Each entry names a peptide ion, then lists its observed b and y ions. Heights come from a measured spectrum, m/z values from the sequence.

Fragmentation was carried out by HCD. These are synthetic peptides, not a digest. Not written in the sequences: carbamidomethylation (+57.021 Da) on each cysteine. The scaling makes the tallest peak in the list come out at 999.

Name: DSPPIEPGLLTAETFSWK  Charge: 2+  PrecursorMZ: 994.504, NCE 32
147.113;41 [y1]
300.119;13 [b3]
333.192;57 [y2]
397.172;21 [b4]
420.224;64 [y3]
510.256;25 [b5]
567.293;29 [y4]
639.298;139 [b6]
668.340;75 [y5]
675.359;26 [y12++]
797.383;36 [y6]
844.948;35 [y15++]
868.420;50 [y7]
893.475;999 [y16++]
969.468;86 [y8]
1082.552;51 [y9]
1195.636;16 [y10]
1252.657;43 [y11]
1349.710;579 [y12]
1478.753;101 [y13]
1591.837;25 [y14]
1688.889;74 [y15]

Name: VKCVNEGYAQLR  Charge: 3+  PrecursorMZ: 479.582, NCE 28
175.119;95 [y1]
208.634;11 [y3++]
228.171;32 [b2]
244.153;67 [y4++]
288.203;118 [y2]
301.160;29 [b5++]
325.685;73 [y5++]
365.681;46 [b6++]
388.201;49 [b3]
394.192;59 [b7++]
416.262;365 [y3]
475.724;22 [b8++]
475.738;22 [y8++]
487.299;999 [y4]
511.242;14 [b9++]
601.313;43 [b5]
650.362;343 [y5]
669.335;105 [y11++]
707.383;299 [y6]
730.355;26 [b6]
787.377;149 [b7]
836.426;67 [y7]
950.440;62 [b8]

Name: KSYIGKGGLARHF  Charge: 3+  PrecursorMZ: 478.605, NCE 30
166.086;96 [y1]
216.134;38 [b2]
265.645;7 [y4++]
303.145;57 [y2]
322.187;13 [y5++]
339.203;4 [b6++]
350.698;34 [y6++]
367.713;14 [b7++]
379.209;149 [y7++]
396.224;10 [b8++]
443.256;65 [y8++]
452.766;4 [b9++]
459.246;33 [y3]
471.767;248 [y9++]
492.282;40 [b4]
528.309;212 [y10++]
530.283;137 [y4]
549.303;51 [b5]
566.335;52 [b11++]
609.841;313 [y11++]
634.865;55 [b12++]
643.367;43 [y5]
653.357;999 [y12++]
677.398;35 [b6]
700.389;77 [y6]
757.410;279 [y7]
791.441;6 [b8]
885.505;21 [y8]
942.527;90 [y9]
1055.611;11 [y10]